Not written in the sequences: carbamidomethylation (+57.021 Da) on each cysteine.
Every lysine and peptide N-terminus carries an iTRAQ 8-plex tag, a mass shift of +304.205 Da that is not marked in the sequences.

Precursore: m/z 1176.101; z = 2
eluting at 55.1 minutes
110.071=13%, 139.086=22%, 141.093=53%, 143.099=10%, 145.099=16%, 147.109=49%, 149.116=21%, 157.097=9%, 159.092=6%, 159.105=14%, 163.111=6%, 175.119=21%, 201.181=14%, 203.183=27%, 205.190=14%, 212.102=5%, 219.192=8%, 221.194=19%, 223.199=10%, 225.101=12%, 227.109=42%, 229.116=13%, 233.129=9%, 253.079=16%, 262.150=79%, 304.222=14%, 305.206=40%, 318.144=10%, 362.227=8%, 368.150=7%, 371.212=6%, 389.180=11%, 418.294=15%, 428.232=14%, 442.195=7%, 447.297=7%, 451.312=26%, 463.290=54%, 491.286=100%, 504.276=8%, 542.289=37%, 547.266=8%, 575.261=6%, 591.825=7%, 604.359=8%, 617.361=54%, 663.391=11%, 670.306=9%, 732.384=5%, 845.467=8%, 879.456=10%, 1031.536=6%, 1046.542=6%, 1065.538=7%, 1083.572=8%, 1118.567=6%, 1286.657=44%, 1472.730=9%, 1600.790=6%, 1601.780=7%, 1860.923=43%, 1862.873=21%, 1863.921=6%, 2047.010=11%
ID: WPYGAWPASGEIDILESR
P(correct): 0.99
Matched intensity: 44%; Cleavages seen: 12 of 17; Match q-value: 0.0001; Termini: one end was not made by the enzyme; Residues the ladder does not order: P2-Y3, G4-A5, P7-A8, G10-E11, L15-E16
Identified fragments:
491.286  b(1)
262.150  y(2)
463.290  a(1)
617.361  y(5)
1286.657  y(12)
1860.923  y(17)
175.119  y(1)
229.116  internal-ID
389.180  internal-PYGA
879.456  b(5)
318.144  internal-PYG
1472.730  y(13)
504.276  y(4)
845.467  y(7)
1065.538  b(6)
442.195  internal-PASGE
1601.780  b(12)-H2O
1031.536  y(9)
159.092  imm W
1118.567  y(10)
1600.790  y(15)
575.261  internal-PYGAW
732.384  y(6)

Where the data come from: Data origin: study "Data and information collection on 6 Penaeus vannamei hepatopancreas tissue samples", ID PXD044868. The sample derives from Penaeus vannamei. Sample details: material: hepatopancreas; treatment: white spot syndrome virus infection; time: 12 h post infection. For digestion, trypsin was used. Analysis was carried out on Q Exactive HF.